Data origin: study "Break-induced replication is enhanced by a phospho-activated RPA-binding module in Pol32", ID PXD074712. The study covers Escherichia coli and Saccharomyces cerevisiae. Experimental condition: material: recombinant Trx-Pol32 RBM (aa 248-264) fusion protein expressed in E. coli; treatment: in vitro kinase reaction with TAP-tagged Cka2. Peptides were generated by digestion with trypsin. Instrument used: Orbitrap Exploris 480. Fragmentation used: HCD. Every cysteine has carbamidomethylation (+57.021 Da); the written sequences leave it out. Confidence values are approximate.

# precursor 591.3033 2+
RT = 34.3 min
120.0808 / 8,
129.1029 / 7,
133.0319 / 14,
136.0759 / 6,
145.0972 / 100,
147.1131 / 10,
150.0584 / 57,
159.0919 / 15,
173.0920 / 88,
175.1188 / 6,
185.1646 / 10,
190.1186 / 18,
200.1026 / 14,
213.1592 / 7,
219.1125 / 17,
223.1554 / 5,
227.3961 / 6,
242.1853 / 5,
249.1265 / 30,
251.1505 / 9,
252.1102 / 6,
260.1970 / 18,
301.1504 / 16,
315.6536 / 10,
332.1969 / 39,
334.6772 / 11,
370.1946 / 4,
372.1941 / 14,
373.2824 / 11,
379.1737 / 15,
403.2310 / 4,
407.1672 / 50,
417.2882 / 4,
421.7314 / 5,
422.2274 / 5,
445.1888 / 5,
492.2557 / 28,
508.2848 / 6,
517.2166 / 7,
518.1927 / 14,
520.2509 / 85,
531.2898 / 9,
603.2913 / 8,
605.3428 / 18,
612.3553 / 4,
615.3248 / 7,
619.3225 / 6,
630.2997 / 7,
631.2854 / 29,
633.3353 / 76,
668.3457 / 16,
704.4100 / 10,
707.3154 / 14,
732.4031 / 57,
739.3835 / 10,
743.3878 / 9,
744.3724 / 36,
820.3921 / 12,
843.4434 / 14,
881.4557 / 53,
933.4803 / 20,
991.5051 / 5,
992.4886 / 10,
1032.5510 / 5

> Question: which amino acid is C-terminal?
That is methionine (M).

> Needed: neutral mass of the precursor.
Neutral mass: 1180.592 Da; formula: (m/z − 1.00728) × 2.

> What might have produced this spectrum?
TAQPGDHILVM
Probability: 99%

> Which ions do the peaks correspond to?
145.0972 a2 | 173.0920 b2 | 520.2509 internal PGDHI | 633.3353 internal PGDHIL | 150.0584 y1 | 881.4557 y8 | 407.1672 internal PGDH | 249.1265 y2 | 933.4803 b9 | 301.1504 b3 | 707.3154 b7 | 820.3921 b8 | 992.4886 y9-17 | 1032.5510 b10 | 991.5051 y9-18 | 612.3553 y5